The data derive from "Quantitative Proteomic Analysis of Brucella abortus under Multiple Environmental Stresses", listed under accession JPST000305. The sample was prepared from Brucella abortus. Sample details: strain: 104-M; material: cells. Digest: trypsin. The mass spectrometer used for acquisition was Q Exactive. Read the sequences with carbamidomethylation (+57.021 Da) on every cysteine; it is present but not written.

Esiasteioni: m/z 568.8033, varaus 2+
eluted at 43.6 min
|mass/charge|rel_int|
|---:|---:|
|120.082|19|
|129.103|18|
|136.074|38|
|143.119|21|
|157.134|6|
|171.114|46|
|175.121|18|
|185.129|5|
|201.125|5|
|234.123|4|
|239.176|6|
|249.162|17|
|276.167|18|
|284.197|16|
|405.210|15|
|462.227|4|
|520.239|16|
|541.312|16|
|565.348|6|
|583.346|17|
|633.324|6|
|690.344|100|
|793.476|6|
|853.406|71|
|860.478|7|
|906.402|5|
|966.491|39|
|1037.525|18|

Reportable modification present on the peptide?
No.

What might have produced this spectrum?
VALYGIDETR (0.99)

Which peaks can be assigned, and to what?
[(175.121, "y1"), (276.167, "y2"), (405.210, "y3"), (520.239, "y4"), (633.324, "y5"), (690.344, "y6"), (853.406, "y7"), (966.491, "y8"), (1037.525, "y9"), (171.114, "b2"), (284.197, "b3"), (143.119, "a2"), (157.134, "AL-CO internal"), (185.129, "AL internal"), (136.074, "immonium Y")]

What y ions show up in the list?
y1, y2, y3, y4, y5, y6, y7, y8 and y9.

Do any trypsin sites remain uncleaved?
None were missed.